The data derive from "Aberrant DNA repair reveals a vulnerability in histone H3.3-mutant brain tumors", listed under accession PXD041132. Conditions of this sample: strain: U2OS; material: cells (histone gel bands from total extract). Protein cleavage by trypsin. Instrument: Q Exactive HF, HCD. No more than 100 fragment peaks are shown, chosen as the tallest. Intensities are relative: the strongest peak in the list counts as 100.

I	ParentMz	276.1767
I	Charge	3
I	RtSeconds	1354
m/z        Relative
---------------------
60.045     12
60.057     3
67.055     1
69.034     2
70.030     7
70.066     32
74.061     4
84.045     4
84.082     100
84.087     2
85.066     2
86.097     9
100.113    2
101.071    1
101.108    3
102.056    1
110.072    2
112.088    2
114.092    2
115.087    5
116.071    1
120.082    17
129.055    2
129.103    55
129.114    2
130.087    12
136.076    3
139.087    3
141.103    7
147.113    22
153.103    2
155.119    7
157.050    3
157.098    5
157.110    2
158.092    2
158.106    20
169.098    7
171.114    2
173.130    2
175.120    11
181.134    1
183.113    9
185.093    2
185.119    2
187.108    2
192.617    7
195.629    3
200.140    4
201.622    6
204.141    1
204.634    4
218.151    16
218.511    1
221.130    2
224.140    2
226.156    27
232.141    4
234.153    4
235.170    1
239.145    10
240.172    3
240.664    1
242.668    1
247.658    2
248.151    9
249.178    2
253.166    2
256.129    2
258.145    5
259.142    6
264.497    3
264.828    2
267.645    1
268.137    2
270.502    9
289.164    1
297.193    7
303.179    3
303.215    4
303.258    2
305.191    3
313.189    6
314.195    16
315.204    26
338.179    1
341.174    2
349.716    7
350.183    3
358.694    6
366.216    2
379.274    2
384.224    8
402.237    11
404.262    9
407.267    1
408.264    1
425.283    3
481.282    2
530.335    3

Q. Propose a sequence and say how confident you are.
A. KAPKSPAK
Assignment confidence: confident

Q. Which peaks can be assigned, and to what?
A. imm K-17 (84.082), y1-18 (129.103), imm P (70.066), y3 (315.204), y1 (147.113), y3(2+) (158.106), y6(2+) (314.195), y2 (218.151), imm S (60.045), y1-17 (130.087), y4 (402.237), parent-17(3+) (270.502), b2-17 (183.113), b5-17(2+) (248.151), y4-18 (384.224), b3 (297.193), y7(2+) (349.716), y4-18(2+) (192.617), int. PKS (313.189), y4(2+) (201.622), b4-17(2+) (204.634), b2 (200.140), y1(2+) (74.061), a1 (101.108), b6(2+) (305.191), b4 (425.283), y5 (530.335), b5-18(2+) (247.658), int. SPA (256.129), int. PKSPA (481.282), b4-18(2+) (204.141), b4-17 (408.264)

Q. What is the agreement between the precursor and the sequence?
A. Calc. m/z 276.1764, error +1.2 ppm.

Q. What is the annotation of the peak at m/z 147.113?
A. m/z 147.113, ion y1, the last residue (K), charge 1+.